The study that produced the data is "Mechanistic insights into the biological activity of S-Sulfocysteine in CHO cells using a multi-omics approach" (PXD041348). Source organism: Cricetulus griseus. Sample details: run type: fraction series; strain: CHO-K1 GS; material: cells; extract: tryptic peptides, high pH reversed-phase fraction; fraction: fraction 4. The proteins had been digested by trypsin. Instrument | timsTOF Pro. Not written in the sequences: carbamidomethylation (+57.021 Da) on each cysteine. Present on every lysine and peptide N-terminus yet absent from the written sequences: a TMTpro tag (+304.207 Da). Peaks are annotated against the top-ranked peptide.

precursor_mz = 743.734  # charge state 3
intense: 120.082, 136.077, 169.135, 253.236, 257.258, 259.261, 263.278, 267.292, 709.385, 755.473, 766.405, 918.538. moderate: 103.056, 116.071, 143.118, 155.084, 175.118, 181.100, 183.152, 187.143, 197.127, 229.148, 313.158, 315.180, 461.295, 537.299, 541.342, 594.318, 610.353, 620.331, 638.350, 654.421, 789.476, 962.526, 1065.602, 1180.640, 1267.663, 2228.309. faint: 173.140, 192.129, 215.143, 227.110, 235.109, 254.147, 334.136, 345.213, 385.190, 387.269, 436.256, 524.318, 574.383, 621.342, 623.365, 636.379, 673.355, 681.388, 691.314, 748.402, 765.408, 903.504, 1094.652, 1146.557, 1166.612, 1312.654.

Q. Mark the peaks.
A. [(120.082, "Imm-F"), (136.077, "Imm-Y"), (175.118, "y1+"), (197.127, "PV internal"), (254.147, "GPV internal"), (436.256, "b1+"), (524.318, "y5-NH3+"), (537.299, "b2+"), (541.342, "y5+"), (610.353, "a3+"), (620.331, "b3-H2O+"), (638.350, "b3+"), (654.421, "y6+"), (681.388, "a4+"), (709.385, "b4+"), (748.402, "b5-H2O+"), (755.473, "y7+"), (766.405, "b5+"), (918.538, "y8+"), (962.526, "b7+"), (1065.602, "y9+"), (1180.640, "y10+"), (1267.663, "y11+")]

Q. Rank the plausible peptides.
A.
- MTTAGPVSDFYTLPVGIR (99%)

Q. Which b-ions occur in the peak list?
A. b1, b2, b3, b4, b5 and b7.

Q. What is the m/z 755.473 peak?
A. The ion observed at m/z 755.473 is y7+. It represents the last 7 residues (TLPVGIR), charge 1+.

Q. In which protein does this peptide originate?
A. Beta-glucuronidase (Gusb, A0A9J7G0H5), residues 322 to 339 (shared; other genes: 2).

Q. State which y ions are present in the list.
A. y1, y5, y6, y7, y8, y9, y10 and y11.